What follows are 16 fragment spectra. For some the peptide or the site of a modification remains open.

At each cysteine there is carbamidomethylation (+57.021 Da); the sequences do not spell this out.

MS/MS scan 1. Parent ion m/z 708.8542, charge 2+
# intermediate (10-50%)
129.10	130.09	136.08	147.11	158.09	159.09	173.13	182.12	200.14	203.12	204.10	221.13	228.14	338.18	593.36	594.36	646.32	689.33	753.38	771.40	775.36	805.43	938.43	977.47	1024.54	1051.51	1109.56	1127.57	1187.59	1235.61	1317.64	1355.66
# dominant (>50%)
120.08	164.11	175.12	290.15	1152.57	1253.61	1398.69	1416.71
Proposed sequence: LEEEKAAIQDDR
Certainty: 0.90
Peaks accounted for:
  158.09 y1-NH3
  175.12 y1
  290.15 y2
  646.32 y5
  753.38 b7-H2O
  771.40 b7
  1109.56 b10-H2O
  1127.57 b10
  1416.71 precursor

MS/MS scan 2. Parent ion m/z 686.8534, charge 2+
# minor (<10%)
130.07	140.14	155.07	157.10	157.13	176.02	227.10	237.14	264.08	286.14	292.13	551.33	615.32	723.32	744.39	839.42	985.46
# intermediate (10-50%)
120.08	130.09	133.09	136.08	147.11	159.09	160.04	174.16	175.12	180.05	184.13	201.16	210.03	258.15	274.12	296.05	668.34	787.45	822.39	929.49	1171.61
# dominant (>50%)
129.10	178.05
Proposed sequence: GVDWQHVYLQK
Certainty: 0.99
Peaks accounted for:
  129.10 a2
  130.09 y1-NH3
  136.08 imm. Y
  147.11 y1
  157.10 b2
  159.09 imm. W
  258.15 y2-NH3
  551.33 y4
  723.32 b6
  787.45 y6
  822.39 b7
  985.46 b8

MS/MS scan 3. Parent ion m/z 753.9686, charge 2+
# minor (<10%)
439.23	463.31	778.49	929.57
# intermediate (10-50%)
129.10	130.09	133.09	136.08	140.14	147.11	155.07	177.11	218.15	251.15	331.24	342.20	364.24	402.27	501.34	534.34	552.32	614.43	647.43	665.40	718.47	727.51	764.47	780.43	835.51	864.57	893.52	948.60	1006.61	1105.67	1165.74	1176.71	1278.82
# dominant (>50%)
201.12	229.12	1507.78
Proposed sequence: DLLSTLHLLVALAK
Certainty: 0.99
Peaks accounted for:
  129.10 y1-H2O
  130.09 y1-NH3
  147.11 y1
  201.12 a2
  218.15 y2
  229.12 b2
  251.15 LH internal
  331.24 y3
  342.20 b3
  364.24 LHL internal
  402.27 y4
  439.23 STLH internal
  463.31 HLLV internal
  501.34 y5
  614.43 y6
  727.51 y7
  780.43 b7
  864.57 y8
  893.52 b8
  1006.61 b9
  1105.67 b10
  1165.74 y11
  1176.71 b11
  1278.82 y12

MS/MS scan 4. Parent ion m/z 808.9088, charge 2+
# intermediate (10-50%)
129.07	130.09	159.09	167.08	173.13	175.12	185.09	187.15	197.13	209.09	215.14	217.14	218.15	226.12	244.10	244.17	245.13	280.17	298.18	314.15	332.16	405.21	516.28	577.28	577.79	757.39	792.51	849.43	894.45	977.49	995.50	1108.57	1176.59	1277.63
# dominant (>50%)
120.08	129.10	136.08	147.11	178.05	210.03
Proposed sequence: EPLTAQQLETTTER
Certainty: 0.90
Peaks accounted for:
  175.12 y1
  209.09 b2-H2O
  405.21 y3
  849.43 y7
  977.49 y8
  1176.59 y10
  1277.63 y11

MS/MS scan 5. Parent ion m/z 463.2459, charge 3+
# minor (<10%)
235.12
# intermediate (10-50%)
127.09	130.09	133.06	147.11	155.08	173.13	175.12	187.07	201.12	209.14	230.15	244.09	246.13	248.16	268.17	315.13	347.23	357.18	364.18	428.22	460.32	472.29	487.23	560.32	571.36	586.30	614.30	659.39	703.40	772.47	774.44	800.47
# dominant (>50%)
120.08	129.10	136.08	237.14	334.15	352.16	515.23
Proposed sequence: HVDYVADQIVTK
Certainty: 0.99
Peaks accounted for:
  129.10 y1-H2O
  130.09 y1-NH3
  136.08 imm. Y
  147.11 y1
  173.13 VT-CO internal
  187.07 AD internal
  201.12 VT internal
  209.14 a2
  230.15 y2-H2O
  237.14 b2
  244.09 DQ internal
  248.16 y2
  315.13 ADQ internal
  334.15 b3-H2O
  347.23 y3
  352.16 b3
  357.18 DQI internal
  428.22 ADQI internal
  460.32 y4
  487.23 a4
  515.23 b4
  586.30 a5
  614.30 b5
  703.40 y6
  774.44 y7

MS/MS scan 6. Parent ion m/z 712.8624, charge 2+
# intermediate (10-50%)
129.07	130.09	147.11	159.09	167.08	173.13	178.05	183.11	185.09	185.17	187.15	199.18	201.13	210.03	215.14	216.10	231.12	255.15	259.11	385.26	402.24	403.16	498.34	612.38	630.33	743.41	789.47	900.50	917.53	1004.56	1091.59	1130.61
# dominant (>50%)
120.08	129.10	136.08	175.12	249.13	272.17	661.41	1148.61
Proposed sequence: EFGSSQQYLLPR
Certainty: 0.99
Peaks accounted for:
  120.08 imm. F
  136.08 imm. Y
  175.12 y1
  216.10 SQ internal
  249.13 a2
  255.15 y2-NH3
  259.11 b2-H2O
  272.17 y2
  385.26 y3
  403.16 b4-H2O
  498.34 y4
  661.41 y5
  789.47 y6
  900.50 y7-NH3
  917.53 y7
  1004.56 y8
  1091.59 y9
  1130.61 y10-H2O
  1148.61 y10

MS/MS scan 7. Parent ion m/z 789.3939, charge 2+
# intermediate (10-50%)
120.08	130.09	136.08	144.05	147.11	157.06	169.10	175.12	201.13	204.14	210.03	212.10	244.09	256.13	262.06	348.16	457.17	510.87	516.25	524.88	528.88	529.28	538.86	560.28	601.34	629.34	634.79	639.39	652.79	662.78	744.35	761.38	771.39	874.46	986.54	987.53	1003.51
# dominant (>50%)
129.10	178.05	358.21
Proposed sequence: SSSSSGVPYSPAIPNK
Certainty: 0.90
Peaks accounted for:
  129.10 y1-H2O
  130.09 y1-NH3
  136.08 imm. Y
  147.11 y1
  157.06 b2-H2O
  244.09 b3-H2O
  256.13 SPA internal
  348.16 PYS internal
  358.21 y3
  639.39 y6
  986.54 y9

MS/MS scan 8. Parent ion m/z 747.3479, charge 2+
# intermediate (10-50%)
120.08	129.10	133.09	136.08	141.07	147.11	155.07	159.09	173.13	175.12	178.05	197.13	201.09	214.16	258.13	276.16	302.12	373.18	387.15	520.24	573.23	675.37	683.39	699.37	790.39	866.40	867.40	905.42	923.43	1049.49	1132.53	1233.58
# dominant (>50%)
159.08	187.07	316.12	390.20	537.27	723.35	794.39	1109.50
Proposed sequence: VPTM(+15.99)CVDWSNIR
Certainty: 0.90
Peaks accounted for:
  159.09 imm. W
  175.12 y1
  197.13 b2
  675.37 y5
  790.39 y6
  1049.49 y8
  1132.53 y9-CH4SO
  1233.58 y10-CH4SO

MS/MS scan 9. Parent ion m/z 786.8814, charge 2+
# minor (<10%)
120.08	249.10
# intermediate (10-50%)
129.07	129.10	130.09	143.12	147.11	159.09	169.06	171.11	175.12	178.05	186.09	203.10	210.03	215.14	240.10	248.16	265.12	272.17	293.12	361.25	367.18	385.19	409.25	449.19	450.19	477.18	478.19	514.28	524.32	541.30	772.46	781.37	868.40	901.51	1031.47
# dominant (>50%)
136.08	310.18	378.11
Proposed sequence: GQQQETETFYLTK
Certainty: 0.90
Peaks accounted for:
  120.08 imm. F
  129.10 y1-H2O
  130.09 y1-NH3
  136.08 imm. Y
  147.11 y1
  169.06 b2-NH3
  186.09 b2
  248.16 y2
  361.25 y3
  385.19 QQQ internal
  524.32 y4

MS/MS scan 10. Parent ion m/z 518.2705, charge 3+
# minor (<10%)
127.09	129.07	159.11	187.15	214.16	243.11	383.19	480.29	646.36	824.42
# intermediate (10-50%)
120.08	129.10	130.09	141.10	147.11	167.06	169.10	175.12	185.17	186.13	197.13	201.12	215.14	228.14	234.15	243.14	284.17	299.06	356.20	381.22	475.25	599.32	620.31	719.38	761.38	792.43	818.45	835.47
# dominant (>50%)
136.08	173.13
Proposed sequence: NVQLEEQISDLHK
Certainty: 0.90
Peaks accounted for:
  129.10 y1-H2O
  130.09 y1-NH3
  147.11 y1
  186.13 a2
  284.17 y2
  599.32 y5

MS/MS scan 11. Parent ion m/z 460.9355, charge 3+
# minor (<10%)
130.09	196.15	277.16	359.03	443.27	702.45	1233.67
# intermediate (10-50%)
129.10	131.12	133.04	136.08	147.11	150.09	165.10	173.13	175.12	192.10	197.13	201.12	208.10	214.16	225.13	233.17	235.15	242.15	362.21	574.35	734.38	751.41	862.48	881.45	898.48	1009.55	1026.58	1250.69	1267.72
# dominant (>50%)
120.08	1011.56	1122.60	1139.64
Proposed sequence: LQLFCFRLRK
Certainty: 0.90
Peaks accounted for:
  120.08 imm. F
  129.10 y1-H2O
  130.09 y1-NH3
  133.04 imm. C(cam)
  147.11 y1
  214.16 a2
  225.13 b2-NH3
  242.15 b2
  702.45 y5-NH3
  862.48 y6-NH3
  1009.55 y7-NH3
  1026.58 y7
  1250.69 y9-NH3
  1267.72 y9

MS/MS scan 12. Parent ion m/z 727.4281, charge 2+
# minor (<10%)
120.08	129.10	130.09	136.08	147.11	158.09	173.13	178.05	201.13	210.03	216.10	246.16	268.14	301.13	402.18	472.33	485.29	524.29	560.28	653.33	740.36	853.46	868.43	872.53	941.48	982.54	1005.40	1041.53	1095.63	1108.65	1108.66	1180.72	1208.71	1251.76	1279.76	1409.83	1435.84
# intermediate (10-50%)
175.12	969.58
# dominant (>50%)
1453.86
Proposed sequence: LSQRPTVAELLAR
Certainty: 0.99
Peaks accounted for:
  158.09 y1-NH3
  173.13 a2
  175.12 y1
  201.13 b2
  246.16 y2
  472.33 y4
  485.29 b4
  872.53 y8
  969.58 y9
  982.54 b9
  1095.63 b10
  1108.65 y10-NH3
  1180.72 a11
  1208.71 b11
  1251.76 a12
  1279.76 b12
  1453.86 precursor

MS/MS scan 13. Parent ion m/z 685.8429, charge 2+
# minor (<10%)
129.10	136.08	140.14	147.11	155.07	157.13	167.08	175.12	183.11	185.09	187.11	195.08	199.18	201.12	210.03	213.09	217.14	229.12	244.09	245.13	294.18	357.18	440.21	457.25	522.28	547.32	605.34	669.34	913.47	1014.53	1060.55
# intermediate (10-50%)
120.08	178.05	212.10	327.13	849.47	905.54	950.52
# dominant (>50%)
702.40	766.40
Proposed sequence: LDQTFPFSLM(+15.99)R
Certainty: 0.99
Peaks accounted for:
  120.08 imm. F
  175.12 y1
  201.12 a2
  229.12 b2
  357.18 b3
  440.21 b4-H2O
  522.28 y4
  605.34 y5-CH4SO
  669.34 y5
  702.40 y6-CH4SO
  766.40 y6
  849.47 y7-CH4SO
  913.47 y7
  950.52 y8-CH4SO
  1014.53 y8

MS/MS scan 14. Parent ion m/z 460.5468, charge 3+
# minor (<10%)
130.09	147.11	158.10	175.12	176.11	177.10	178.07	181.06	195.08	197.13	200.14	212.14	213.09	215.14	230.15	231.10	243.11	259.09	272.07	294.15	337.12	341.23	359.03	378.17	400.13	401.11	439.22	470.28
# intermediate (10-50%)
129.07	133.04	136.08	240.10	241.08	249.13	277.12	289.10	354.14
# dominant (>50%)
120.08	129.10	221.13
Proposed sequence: EQFEANGYFFK
Certainty: 0.60
Peaks accounted for:
  120.08 imm. F
  129.10 y1-H2O
  130.09 y1-NH3
  136.08 imm. Y
  147.11 y1
  221.13 y3++
  240.10 b2-H2O
  241.08 b2-NH3
  294.15 y4-NH3++

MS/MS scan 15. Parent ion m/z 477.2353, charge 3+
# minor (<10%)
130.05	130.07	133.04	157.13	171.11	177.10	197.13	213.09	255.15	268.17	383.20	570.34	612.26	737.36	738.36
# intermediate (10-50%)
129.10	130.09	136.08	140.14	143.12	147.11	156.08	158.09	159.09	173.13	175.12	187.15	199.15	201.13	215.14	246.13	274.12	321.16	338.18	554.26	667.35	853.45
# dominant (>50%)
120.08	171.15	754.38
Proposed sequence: CLETLAIQCGHK
Certainty: 0.60
Peaks accounted for:
  129.10 y1-H2O
  130.09 y1-NH3
  133.04 a1
  147.11 y1
  246.13 a2
  274.12 b2
  612.26 y5-NH3

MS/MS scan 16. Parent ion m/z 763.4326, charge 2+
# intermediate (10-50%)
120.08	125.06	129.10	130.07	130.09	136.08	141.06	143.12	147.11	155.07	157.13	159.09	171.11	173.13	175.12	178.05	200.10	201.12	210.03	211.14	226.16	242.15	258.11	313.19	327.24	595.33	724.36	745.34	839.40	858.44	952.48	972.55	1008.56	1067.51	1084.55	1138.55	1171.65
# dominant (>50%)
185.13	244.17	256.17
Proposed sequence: LAAVAQGLQETSIPK
Certainty: 0.90
Peaks accounted for:
  129.10 y1-H2O
  130.09 y1-NH3
  147.11 y1
  157.13 a2
  185.13 b2
  226.16 y2-H2O
  242.15 AAV internal
  244.17 y2
  256.17 b3
  313.19 AAVA internal
  972.55 y9

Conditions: The sample originates from Homo sapiens. Digest: trypsin. MS instrument: Q Exactive. The software merged each recognised isotope cluster into one peak at charge 1.